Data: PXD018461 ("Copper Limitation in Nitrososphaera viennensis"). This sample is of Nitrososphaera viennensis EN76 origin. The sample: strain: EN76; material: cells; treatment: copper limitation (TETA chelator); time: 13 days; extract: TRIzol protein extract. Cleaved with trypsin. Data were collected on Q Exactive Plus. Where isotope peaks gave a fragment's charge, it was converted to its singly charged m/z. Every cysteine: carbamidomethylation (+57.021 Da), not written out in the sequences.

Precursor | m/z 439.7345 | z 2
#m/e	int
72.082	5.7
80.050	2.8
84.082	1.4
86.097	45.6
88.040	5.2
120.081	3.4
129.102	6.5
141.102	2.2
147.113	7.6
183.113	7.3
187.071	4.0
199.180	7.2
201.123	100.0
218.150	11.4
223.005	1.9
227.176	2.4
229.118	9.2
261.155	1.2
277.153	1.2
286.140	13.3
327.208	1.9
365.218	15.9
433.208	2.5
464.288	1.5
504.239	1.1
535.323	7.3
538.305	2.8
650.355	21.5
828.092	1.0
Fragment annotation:
147.113: y1 +K
218.150: y2 +A
365.218: y3 +F
464.288: y4 +V
535.323: y5 +A
650.355: y6 +D
229.118: b2 +DL
129.102: y1-H2O
88.040: a1
201.123: a2
187.071: internal DA
286.140: internal DAV
433.208: internal DAVF
72.082: imm. V
84.082: imm. K-NH3
86.097: imm. L/I
120.081: imm. F
Likeliest peptide: DLDAVFAK (0.99)
Calculated monoisotopic mass: 877.4545 Da; Mass error: -0.1 ppm; Matched intensity: 89%; Backbone bonds with an ion: 6 of 7; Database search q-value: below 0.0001; Protein match: Large ribosomal subunit protein uL15 (rpl15p, A0A060HG71); Protein's organism: Nitrososphaera viennensis; Order not shown by the fragments: D1-L2